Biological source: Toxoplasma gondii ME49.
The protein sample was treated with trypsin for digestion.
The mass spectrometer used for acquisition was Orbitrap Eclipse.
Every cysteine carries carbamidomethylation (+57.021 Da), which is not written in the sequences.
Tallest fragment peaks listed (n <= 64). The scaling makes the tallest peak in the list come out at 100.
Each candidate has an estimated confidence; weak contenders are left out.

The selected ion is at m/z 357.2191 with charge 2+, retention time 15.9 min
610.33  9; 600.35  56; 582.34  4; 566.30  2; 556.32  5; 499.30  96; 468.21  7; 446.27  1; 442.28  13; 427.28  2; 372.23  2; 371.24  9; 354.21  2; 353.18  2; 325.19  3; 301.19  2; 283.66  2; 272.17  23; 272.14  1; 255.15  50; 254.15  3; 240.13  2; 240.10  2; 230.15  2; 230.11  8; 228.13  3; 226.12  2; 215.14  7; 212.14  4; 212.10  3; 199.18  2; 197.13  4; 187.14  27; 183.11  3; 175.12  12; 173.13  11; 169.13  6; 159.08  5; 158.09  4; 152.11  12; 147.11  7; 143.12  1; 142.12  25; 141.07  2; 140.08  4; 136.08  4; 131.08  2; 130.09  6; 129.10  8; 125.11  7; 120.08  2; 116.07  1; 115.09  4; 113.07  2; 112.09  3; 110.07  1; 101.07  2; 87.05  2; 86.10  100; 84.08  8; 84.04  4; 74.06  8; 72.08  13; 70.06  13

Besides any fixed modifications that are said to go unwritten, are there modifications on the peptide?
None.

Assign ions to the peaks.
175.12 (y1 +R) | 272.17 (y2 +P) | 371.24 (y3 +V) | 442.28 (y4 +A) | 499.30 (y5 +G) | 600.35 (y6 +T) | 215.14 (b2 +LT) | 158.09 (y1-NH3) | 255.15 (y2-NH3) | 354.21 (y3-NH3) | 582.34 (y6-H2O) | 197.13 (b2-H2O) | 325.19 (b4-H2O) | 187.14 (a2) | 131.08 (int(TG-CO)) | 141.07 (int(TG-H2O)) | 159.08 (int(TG)) | 212.10 (int(TGA-H2O)) | 228.13 (int(GAV)) | 230.11 (int(TGA)) | 70.06 (Imm-P) | 72.08 (Imm-V) | 74.06 (Imm-T) | 86.10 (Imm-L/I) | 112.09 (Imm-R-NH3)

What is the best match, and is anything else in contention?
LTGAVPR (near certain)